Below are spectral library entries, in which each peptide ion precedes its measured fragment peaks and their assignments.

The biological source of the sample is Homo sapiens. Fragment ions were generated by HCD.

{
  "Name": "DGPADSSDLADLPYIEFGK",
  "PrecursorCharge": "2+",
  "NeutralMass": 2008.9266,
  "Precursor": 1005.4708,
  "mass_to_charge": [853.4462,772.3864,1152.5948,480.2448,1034.4825,966.5299,1081.5544,270.1086,351.2027,1554.7672,284.1234,201.1235,1467.7379,919.4474,1669.7935,173.1283,341.1461,386.6967,1265.6718,1380.7072,204.1346,754.3820,593.3313,456.1692,186.0873,1016.4707,268.1287,226.1196,500.2463,483.2214,227.1028,858.3485,503.2501,286.1396,1019.4724,1157.4961,728.3937,546.2941,300.1302,1148.5662,1147.5698,830.3901,745.2675,996.5660,229.1186,755.3760,374.1705,313.1499,1044.4209,171.1129,990.4816,929.3796,323.1344,275.1718,1107.5338,1537.7015,573.2206,798.4714,295.1405,175.1188,543.2062,1104.5580,769.3609,1139.5040],
  "rel_int": [100,51,46,42,39,36,35,34,29,29,29,28,27,26,23,23,21,21,20,20,19,18,17,17,17,16,15,15,14,13,13,13,12,12,11,11,11,11,10,10,10,10,10,10,10,10,10,10,9,9,9,9,9,9,8,8,8,8,5,5,5,5,5,5],
  "label": ["y7","","y10","y4","","y8","y9","b3","y3","y14","int(PAD)","int(DL-CO)","y13","y17 2+","y15","","b4","","y11","y12","y2","","y5","b5","","","","int(GPA)","","","","b9","int(PYIE)","","","b12","","","","","","","b8","","int(DL)","","","a4","b11","","","b10","b4-H2O","","","","","","","","b6","","",""]
}
Certainty: secure

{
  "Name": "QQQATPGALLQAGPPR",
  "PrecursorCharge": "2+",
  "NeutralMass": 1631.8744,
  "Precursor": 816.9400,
  "mass_to_charge": [1076.6208,368.1559,240.0966,580.3450,239.1134,211.1438,651.3864,807.9382,257.1234,752.4266,1177.6715,521.2502,183.1494,324.2273,439.1922,738.4252,1248.7002,979.5660,237.0893,475.1977,497.2831,438.2099,452.2872,367.1731,426.2462,476.1813,175.1189,540.2441,562.3359,242.1494,633.3780,799.4260,506.2315,1376.7571,634.3571,311.1345,348.1223,370.2088,493.2776,166.0527,851.5021,110.0717,328.1617,411.2013,283.1386,129.1021,279.0969,251.1019,355.0702,493.2113,365.1490,129.0666,430.2342,347.1389,339.2014,246.1811,226.1181,147.1120,284.1223,439.4828,367.2724,304.1221,128.0822,211.1207],
  "rel_int": [100,28,25,20,20,17,16,15,13,12,11,11,11,11,10,10,10,10,9,7,6,6,6,6,6,5,5,5,5,5,5,5,5,5,5,5,5,5,5,5,5,5,4,4,4,4,4,4,4,4,3,3,3,3,3,3,3,3,3,3,3,3,3,3],
  "label": ["y11","b3-NH3","b2-NH3","int(PGALLQ)","b2-H2O","","","parent-H2O 2+","b2","","y12","","","","b4-NH3","y7","y13","y10","","","y5","b4-H2O","int(PGALL)","b3-H2O","y4","","y1","b5-NH3","","int(LQ)","","","","y14","","","","int(LQAG)","","","y8","","int(QQA)","","","","","","","","","int(GA)","","","int(PGAL)","","int(PGA)","","","","","","",""]
}
Certainty: probable

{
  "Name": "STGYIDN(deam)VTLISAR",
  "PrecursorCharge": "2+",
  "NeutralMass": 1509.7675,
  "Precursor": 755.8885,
  "mass_to_charge": [989.5267,1102.6105,136.0758,660.4072,874.4985,381.1758,228.0979,333.1879,1322.6973,759.4653,171.0767,193.0973,470.2433,175.1193,120.0811,129.1024,967.4747,189.0880,413.2788,409.1750,569.3130,237.1243,230.1144,559.2841,246.1092,559.3624,469.2447,116.0710,143.1184,1265.6779,143.0817,737.3700,299.1728,314.2086,626.3358,760.4779,161.0927,270.1461,446.2751,157.1339,687.3809,363.1683,486.2379,499.2462,322.1401,727.3829,656.3103,661.6574,442.2473,661.9973,155.0820,110.0720,991.5192,228.1351,554.2823,201.1247,1013.5728,493.2126,341.1835,249.1610,904.4591,703.4279,127.0871,1066.5298],
  "rel_int": [100,65,35,27,26,25,22,21,21,19,17,15,14,14,13,13,12,12,11,11,10,10,10,10,9,9,9,9,8,8,8,8,8,8,8,7,7,7,7,7,7,6,6,6,4,4,4,4,4,3,3,3,3,3,3,3,3,3,3,3,3,3,3,3],
  "label": ["y9","y10","imm. Y","y6","y8","a4","b3-H2O","y3","y12","y7","b2-H2O","","","y1","","","","b2","","b4","","","","","b3","y5","","","","y11","","","","int(VTL)","","","a2","","y4","","","","","","int(TGY)","","","","","","","","","","","int(VT)","","","","","","","",""]
}
Certainty: secure

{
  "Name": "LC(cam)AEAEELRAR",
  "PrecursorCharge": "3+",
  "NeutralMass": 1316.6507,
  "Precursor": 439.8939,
  "mass_to_charge": [522.7769,602.7924,131.1184,422.7368,487.2580,129.1028,201.1238,274.1225,175.1195,201.0877,258.1750,246.1278,157.1342,204.0809,133.0435,257.0961,173.0926,594.2802,322.6968,147.1133,260.1977,827.4403,232.0754,102.0557,478.2516,183.1134,169.1341,627.3597,650.2842,120.0815,246.1564,204.1353,361.1189,130.0868,498.3179,402.1968,217.1375,229.1175,530.7544,756.3993,254.1496,530.2639,593.7872,155.0822,112.0877,750.3981,619.2969,431.2367,385.2319,110.0722,505.2615,136.0763,844.4615,515.3423,272.1259,396.5272,187.0540,141.0662,956.4750,514.2678,104.0537,387.2171,140.1599,513.7738],
  "rel_int": [100,70,29,20,17,14,12,11,9,9,8,7,7,7,6,6,6,6,6,5,5,5,5,4,4,4,4,4,3,3,3,3,3,3,3,3,3,3,3,3,3,3,2,2,2,2,2,2,2,2,2,2,2,2,2,2,2,2,2,2,2,2,1,1],
  "label": ["y9 2+","y10 2+","","y7 2+","y8 2+","","","b2","y1","int(AE)","y4 2+","a2","","int(C(cam)A-CO)","imm. C(cam)","","int(AE-CO)","y10-NH3 2+","y5 2+","","","y7-NH3","int(C(cam)A)","imm. E","y8-H2O 2+","","","y5-NH3","","","y2","","int(C(cam)AE)","","y4-NH3","y10 3+","","","","y6-NH3","","","y10-H2O 2+","","imm. R-NH3","","","","y3-NH3","","","","y7","y4","int(AEA)","","","","y8-NH3","y9-NH3 2+","","y6 2+","","y9-H2O 2+"]
}
Certainty: secure

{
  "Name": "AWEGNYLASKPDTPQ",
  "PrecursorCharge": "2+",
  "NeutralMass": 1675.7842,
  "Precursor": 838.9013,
  "mass_to_charge": [244.1301,258.1246,843.4240,517.2999,1160.5746,956.5085,557.2600,230.1297,772.3846,129.1028,187.0871,234.1457,319.1411,147.0770,1290.6378,685.3539,1261.6478,1119.5752,721.2949,541.2036,830.4206,120.0815,159.0923,132.0814,600.2980,1419.6702,704.2708,345.1783,216.1348,1433.6575,713.3839,335.1355,539.2507,817.3430,387.1666,558.2438,1415.6938,130.0653,173.1289,136.0765,178.0533,172.0722,314.1360,676.2777,1443.7228,301.1166,582.2917,227.1044,147.1134,1245.6400,1117.5823,789.3583,1045.5421,316.1305,373.1529,270.1096,283.1054,1233.6112,834.3863,513.2159,464.1799,829.9154,631.2721,648.2960],
  "rel_int": [100,47,40,38,33,32,28,25,25,23,20,17,16,14,13,13,12,11,10,10,9,9,9,8,8,8,8,7,7,7,6,6,6,6,6,6,6,6,6,6,6,5,5,5,5,5,5,5,5,4,4,4,4,4,4,4,4,4,4,4,4,4,4,4],
  "label": ["y2","b2","y8","","","y9","y5","a2","y7","","","","","y1","y12","y6","","y10","b6","b5-NH3","","","imm. W","","b11-H2O 2+","y13","b6-NH3","y3","int(SK)","b13","","int(GNY)","y5-H2O","b7-NH3","b3","","","","","imm. Y","","int(GN)","int(PDT)","","","int(EGN)","","y2-NH3","","","","","","int(WE)","int(WEG)","","int(EGN-H2O)","y11","b7","","int(EGNY)","","",""]
}
Certainty: secure